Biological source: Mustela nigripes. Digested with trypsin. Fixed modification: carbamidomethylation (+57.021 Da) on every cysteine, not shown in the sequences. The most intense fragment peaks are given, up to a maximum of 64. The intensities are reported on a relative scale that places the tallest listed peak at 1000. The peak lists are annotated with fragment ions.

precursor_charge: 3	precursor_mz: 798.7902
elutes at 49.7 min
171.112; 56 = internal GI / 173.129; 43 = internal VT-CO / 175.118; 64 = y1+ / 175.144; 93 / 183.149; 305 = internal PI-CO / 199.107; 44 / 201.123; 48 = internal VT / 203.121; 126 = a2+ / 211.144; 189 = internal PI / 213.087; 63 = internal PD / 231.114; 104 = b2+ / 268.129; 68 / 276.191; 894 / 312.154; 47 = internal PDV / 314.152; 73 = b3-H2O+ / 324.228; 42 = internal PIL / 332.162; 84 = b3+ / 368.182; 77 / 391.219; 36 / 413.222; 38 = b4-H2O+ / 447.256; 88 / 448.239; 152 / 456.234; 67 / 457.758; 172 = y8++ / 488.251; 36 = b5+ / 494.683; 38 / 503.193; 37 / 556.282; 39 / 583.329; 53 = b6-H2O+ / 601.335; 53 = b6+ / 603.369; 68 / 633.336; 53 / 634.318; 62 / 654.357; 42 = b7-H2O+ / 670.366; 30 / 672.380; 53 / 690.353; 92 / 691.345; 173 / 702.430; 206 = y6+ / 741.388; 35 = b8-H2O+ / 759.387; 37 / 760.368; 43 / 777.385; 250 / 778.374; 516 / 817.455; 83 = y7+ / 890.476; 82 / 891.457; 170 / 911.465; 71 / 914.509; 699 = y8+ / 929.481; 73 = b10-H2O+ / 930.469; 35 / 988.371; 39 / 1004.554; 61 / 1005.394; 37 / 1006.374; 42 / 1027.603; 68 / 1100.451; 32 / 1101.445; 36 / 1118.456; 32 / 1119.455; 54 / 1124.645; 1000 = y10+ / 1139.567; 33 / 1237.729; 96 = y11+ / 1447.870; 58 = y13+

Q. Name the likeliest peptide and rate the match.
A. MVTVGIASTSPILPLPDVMLLAR
Posterior probability: 99%

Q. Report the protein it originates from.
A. Family with sequence similarity 71 member B (GARIN3, M3YPY4, Mustela putorius), residues 73 to 95.